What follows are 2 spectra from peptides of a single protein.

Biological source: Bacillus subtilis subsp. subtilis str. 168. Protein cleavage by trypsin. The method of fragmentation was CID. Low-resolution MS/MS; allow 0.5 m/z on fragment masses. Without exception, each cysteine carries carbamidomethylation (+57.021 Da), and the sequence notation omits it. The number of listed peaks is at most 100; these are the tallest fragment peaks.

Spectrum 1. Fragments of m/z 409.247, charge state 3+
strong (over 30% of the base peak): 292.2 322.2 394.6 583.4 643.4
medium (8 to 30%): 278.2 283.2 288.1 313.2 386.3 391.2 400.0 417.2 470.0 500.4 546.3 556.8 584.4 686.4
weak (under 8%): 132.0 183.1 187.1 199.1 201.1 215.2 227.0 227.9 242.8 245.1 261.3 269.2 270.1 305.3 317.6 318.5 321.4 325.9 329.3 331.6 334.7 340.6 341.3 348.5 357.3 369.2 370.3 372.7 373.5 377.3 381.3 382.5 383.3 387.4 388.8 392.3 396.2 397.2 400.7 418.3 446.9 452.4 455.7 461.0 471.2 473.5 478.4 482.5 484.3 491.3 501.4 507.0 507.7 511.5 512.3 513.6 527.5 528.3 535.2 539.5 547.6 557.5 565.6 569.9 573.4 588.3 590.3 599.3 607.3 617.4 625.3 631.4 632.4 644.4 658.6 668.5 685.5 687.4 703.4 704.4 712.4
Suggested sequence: LIRVTPEELR
Confidence in the match: 0.99
Fragment ions:
* 283.2 = b5-H2O^2
* 288.1 = y2
* 292.2 = b5^2
* 313.2 = y5-H2O^2
* 322.2 = y5^2
* 372.7 = y6^2
* 383.3 = b3
* 417.2 = y3
* 418.3 = y3 13C
* 470.0 = b8^2
* 500.4 = y8^2
* 546.3 = y4
* 556.8 = y9^2
* 583.4 = b5
* 584.4 = b5 13C
* 643.4 = y5
* 644.4 = y5 13C

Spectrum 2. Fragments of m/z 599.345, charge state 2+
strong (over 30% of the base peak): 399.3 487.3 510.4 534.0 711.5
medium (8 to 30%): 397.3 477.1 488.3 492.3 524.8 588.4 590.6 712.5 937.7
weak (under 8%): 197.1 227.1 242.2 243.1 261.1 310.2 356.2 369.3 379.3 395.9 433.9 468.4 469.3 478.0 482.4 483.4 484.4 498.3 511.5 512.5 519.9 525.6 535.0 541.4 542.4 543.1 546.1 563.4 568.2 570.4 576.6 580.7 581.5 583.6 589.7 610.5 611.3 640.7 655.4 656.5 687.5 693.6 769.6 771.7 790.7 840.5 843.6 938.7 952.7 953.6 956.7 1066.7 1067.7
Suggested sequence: AGLIRVTPEEL
Confidence in the match: 0.99
Fragment ions:
* 243.1 = y2-H2O
* 487.3 = y4
* 488.3 = y4 13C
* 534.0 = b10^2
* 588.4 = y5
* 590.6 = p-H2O^2
* 610.5 = b6
* 611.3 = b6 13C
* 687.5 = y6
* 693.6 = b7-H2O
* 711.5 = b7
* 712.5 = b7 13C
* 843.6 = y7
* 937.7 = b9
* 1066.7 = b10
* 1067.7 = b10 13C

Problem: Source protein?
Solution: Protein YukE (yukE, C0SP85).

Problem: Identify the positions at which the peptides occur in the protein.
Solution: AGLIRVTPEEL (2-12), LIRVTPEELR (4-13).

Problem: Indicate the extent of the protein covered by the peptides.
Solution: 12 of 97 residues; coverage 12%.